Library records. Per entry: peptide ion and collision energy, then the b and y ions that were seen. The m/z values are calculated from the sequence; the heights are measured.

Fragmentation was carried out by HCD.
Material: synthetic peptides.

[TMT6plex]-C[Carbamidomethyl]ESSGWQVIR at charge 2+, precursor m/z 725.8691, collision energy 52
```text
ion at 175.12, 100 y1
ion at 288.20, 14 y2
ion at 387.27, 7 y3
ion at 390.20, 57 b1
ion at 515.33, 3 y4
ion at 519.24, 43 b2
ion at 606.28, 29 b3
ion at 693.31, 37 b4
ion at 701.41, 1 y5
ion at 750.33, 53 b5
ion at 758.43, 2 y6
ion at 932.49, 2 y8
ion at 936.41, 5 b6
ion at 1064.47, 1 b7
```

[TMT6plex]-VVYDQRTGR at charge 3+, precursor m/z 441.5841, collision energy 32
```text
ion at 175.12, 10 y1
ion at 232.14, 3 y2
ion at 245.15, 1 y4^2+
ion at 309.18, 100 y5^2+
ion at 329.24, 11 b1
ion at 333.19, 7 y3
ion at 428.31, 17 b2
ion at 495.78, 1 b6^2+
ion at 497.76, 4 y8^2+
ion at 574.82, 2 b8^2+
ion at 591.37, 6 b3
ion at 617.35, 1 y5
ion at 706.40, 59 b4
```

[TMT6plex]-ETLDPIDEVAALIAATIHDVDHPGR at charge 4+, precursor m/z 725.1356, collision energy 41
```text
ion at 175.12, 11 y1
ion at 232.14, 3 y2
ion at 329.19, 17 y3
ion at 359.21, 5 b1
ion at 460.26, 9 b2
ion at 466.25, 43 y4
ion at 466.72, 11 y8^2+
ion at 573.34, 14 b3
ion at 573.79, 3 y10^2+
ion at 581.28, 4 y5
ion at 609.30, 5 y11^2+
ion at 644.82, 4 y12^2+
ion at 680.35, 9 y6
ion at 688.37, 100 b4
ion at 701.37, 4 y13^2+
ion at 785.42, 14 b5
ion at 795.37, 8 y7
ion at 898.51, 13 b6
ion at 932.43, 19 y8
ion at 1013.54, 11 b7
ion at 1045.52, 4 y9
ion at 1142.58, 11 b8
ion at 1146.57, 4 y10
ion at 1217.60, 7 y11
ion at 1288.64, 10 y12
ion at 1401.72, 5 y13
```

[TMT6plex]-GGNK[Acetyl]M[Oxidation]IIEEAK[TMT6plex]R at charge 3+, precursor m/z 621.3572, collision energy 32
```text
ion at 175.12, 61 y1
ion at 287.19, 11 b1
ion at 302.21, 73 y3^2+
ion at 314.68, 75 b4^2+
ion at 344.21, 6 b2
ion at 366.73, 100 y4^2+
ion at 388.20, 52 b5^2+
ion at 431.25, 15 y5^2+
ion at 444.74, 15 b6^2+
ion at 458.26, 14 b3
ion at 487.80, 18 y6^2+
ion at 501.29, 8 b7^2+
ion at 544.34, 17 y7^2+
ion at 603.41, 11 y3
ion at 628.36, 52 b4
ion at 732.46, 10 y4
ion at 775.40, 25 b5
ion at 844.48, 52 b11^2+
ion at 861.50, 25 y5
ion at 888.48, 17 b6
ion at 974.58, 23 y6
ion at 1087.67, 8 y7
```